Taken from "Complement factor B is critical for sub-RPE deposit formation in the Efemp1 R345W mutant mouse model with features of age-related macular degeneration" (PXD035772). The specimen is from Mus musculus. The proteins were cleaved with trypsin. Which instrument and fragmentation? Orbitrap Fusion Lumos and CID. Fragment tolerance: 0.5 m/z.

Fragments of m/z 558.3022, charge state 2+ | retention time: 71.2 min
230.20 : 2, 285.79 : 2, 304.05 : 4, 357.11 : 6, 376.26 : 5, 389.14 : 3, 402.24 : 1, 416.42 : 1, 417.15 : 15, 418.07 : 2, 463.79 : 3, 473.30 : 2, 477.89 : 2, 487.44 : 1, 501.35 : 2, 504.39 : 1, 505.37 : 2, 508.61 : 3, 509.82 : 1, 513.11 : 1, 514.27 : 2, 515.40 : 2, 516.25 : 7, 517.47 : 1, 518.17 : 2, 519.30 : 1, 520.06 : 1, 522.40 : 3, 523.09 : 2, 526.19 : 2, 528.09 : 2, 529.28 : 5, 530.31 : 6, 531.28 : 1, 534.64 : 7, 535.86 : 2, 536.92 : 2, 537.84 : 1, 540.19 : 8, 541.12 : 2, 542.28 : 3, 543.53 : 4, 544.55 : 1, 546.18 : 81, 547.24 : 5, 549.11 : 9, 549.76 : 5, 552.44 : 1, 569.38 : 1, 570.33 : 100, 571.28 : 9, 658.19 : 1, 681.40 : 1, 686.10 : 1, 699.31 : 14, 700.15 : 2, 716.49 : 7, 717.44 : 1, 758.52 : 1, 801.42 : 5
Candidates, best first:
1. [Acetyl]-M[Oxidation]NLEPPK[TMT6plex] (high)
Molecular formula: C46[13C]4H83N10[15N]O15S | Mass error: +0.3 ppm | Protein: Retinal rod rhodopsin-sensitive cGMP 3',5'-cyclic phosphodiesterase subunit gamma (Pde6g, P09174) | Protein positions: 1-7 | Organism: Mus musculus
Matched peaks: 376.26 is y1; 473.30 is y2; 570.33 is y3; 699.31 is y4; 463.79 is y6(2+); 304.05 is b2; 417.15 is b3; 546.18 is b4; 389.14 is a3; 549.11 is precursor-H2O(2+); 418.07 is b3 isotope; 547.24 is b4 isotope; 571.28 is y3 isotope; 700.15 is y4 isotope